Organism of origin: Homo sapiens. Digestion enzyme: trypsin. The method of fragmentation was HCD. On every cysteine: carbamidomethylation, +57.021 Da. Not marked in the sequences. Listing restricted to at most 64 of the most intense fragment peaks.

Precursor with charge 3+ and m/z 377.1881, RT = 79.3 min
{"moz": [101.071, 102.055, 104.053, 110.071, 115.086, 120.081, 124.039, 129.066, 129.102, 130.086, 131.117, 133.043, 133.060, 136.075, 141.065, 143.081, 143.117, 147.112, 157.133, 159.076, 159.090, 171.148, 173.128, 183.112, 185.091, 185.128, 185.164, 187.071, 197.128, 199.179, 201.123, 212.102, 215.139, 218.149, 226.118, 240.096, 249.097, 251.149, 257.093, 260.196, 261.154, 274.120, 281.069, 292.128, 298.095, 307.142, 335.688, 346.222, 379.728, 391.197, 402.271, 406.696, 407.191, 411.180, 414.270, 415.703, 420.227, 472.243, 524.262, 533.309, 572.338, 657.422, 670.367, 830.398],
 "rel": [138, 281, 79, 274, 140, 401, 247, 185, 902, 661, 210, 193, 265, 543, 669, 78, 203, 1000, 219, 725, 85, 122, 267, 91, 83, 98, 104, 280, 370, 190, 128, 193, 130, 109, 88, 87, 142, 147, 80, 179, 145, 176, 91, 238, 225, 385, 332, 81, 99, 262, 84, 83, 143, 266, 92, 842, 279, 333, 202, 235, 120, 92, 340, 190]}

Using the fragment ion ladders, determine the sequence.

The precursor at m/z 377.1881 with charge 3+ has a neutral mass of 1128.542 Da.

Start at 19.018 (water plus a proton) and follow the y series from the C-terminus:
y1 147.112: +128.094 = K
y2 307.142: +160.030 = C(+57.02)
y3 420.227: +113.085 = L/I
y4 533.309: +113.082 = L/I
y5 670.367: +137.058 = H
y6 830.398: +160.031 = C(+57.02)
Delta mass, final y ion to intact peptide (MH+): 299.15 = tentatively L/I + W, order unknown

These steps get as far as [gap 299.15]CHLLCK, leaving the gaps open. Mass does not tell L from I, so L stands for either.

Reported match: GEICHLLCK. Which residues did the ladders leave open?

GEI accounts for the 299.15 gap (calc. 299.148).
Calculated mass 1128.542 Da; observed 1128.542 Da.

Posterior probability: 0.99
Peak assignments:
147.112  y1
307.142  y2
420.227  y3
533.309  y4
670.367  y5
335.688  y5++
830.398  y6
415.703  y6++
472.243  y7++
187.071  b2
129.102  y1-H2O
130.086  y1-NH3
407.191  y6-NH3++
159.076  a2
411.180  int(ICH)
524.262  int(ICHL)
102.055  imm E
110.071  imm H
133.043  imm C(cam)